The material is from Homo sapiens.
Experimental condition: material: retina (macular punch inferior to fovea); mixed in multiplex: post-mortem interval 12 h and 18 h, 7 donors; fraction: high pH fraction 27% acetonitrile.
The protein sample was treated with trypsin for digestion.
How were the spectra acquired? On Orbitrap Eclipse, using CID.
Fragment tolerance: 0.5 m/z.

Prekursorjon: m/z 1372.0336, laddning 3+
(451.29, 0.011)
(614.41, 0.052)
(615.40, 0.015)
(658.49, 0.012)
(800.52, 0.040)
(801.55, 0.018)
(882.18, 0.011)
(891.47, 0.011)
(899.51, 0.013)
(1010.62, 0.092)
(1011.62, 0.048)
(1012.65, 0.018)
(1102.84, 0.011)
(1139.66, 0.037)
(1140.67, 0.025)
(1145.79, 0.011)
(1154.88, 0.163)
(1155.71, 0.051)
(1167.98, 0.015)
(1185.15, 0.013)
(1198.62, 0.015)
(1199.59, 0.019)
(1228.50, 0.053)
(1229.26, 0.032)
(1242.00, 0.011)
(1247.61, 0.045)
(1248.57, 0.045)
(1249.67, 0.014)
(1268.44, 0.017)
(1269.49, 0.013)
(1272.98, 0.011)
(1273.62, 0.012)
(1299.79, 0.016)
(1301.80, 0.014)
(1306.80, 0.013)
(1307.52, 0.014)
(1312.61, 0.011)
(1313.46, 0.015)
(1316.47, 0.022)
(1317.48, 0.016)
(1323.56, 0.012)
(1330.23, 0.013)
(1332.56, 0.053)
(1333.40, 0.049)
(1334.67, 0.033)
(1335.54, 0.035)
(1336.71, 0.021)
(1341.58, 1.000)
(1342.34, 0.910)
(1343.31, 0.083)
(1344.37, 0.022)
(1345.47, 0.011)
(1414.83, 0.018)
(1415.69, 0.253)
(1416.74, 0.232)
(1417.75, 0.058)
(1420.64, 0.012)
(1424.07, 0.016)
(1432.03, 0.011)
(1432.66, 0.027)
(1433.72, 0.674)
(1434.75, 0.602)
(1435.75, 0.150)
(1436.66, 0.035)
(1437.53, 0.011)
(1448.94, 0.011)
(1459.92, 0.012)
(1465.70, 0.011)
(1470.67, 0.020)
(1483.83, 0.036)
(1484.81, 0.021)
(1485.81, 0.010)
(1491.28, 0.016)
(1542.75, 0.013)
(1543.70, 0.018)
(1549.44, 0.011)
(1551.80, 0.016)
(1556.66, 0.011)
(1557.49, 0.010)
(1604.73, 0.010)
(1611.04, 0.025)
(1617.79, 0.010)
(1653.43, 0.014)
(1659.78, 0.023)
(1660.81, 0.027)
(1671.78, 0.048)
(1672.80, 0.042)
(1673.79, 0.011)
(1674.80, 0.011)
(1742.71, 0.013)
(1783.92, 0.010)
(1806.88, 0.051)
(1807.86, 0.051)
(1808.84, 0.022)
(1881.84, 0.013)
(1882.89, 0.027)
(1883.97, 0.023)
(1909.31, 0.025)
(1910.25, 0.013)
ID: [TMTpro]-VDGWEQDLSVPEFPEGLEWLNTEEPISVYK[TMTpro] - probable, 90%
Modifications: a TMTpro tag on the N-terminus and a TMTpro tag on K30
Formula: C177[13C]14H283N37[15N]4O59
Monoisotopic mass: 4113.0756 Da
Mass error: +0.8 ppm
Matched intensity: 55%
Neutral mass: 4113.079 Da
Peak annotations:
y2: 614.41
y2 13C: 615.40
y4: 800.52
y4 13C: 801.55
y6: 1010.62
y6 13C: 1011.62
y7: 1139.66
y7 13C: 1140.67
y17²⁺: 1154.88
b8: 1247.61
b8 13C: 1248.57
b9: 1334.67
y20²⁺: 1341.58
b10-H2O: 1415.69
b10: 1433.72
b10 13C: 1434.75
y10: 1483.83
y10 13C: 1484.81
b12: 1659.78
b12 13C: 1660.81
b13: 1806.88
b13 13C: 1807.86